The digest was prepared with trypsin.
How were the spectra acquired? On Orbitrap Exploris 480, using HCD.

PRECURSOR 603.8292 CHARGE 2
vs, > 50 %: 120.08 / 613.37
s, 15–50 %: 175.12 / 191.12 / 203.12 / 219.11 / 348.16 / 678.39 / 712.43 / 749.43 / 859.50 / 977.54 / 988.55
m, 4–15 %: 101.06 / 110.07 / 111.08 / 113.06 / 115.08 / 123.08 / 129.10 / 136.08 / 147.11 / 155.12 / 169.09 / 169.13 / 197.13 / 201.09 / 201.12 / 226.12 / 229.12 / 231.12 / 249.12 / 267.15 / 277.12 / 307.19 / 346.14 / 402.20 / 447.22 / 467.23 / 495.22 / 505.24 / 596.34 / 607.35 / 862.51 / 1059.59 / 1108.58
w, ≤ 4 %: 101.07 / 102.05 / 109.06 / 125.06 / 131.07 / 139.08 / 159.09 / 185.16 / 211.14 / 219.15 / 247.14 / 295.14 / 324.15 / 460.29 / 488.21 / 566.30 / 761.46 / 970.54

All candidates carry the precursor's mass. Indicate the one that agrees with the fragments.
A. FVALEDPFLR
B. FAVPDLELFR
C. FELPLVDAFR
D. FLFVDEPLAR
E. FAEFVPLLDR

E. Matched ions (b and y): 3 for A, 4 for B, 3 for C, 2 for D and 10 for E.

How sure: 99%
Peak annotations: imm(E) = 102.05 | imm(F) = 120.08 | int. VP-CO = 169.13 | y1 = 175.12 | a2 = 191.12 | int. VP = 197.13 | int. AE = 201.09 | int. LD-CO = 201.12 | int. PL = 211.14 | b2 = 219.11 | int. FV-CO = 219.15 | int. LD = 229.12 | int. FV = 247.14 | int. EF-CO = 249.12 | int. EF = 277.12 | y5++ = 307.19 | b3 = 348.16 | int. AEFV = 447.22 | a4 = 467.23 | b4 = 495.22 | y5-NH3 = 596.34 | y5 = 613.37 | y6 = 712.43 | y7 = 859.50 | y8-H2O = 970.54 | y8 = 988.55 | y9 = 1059.59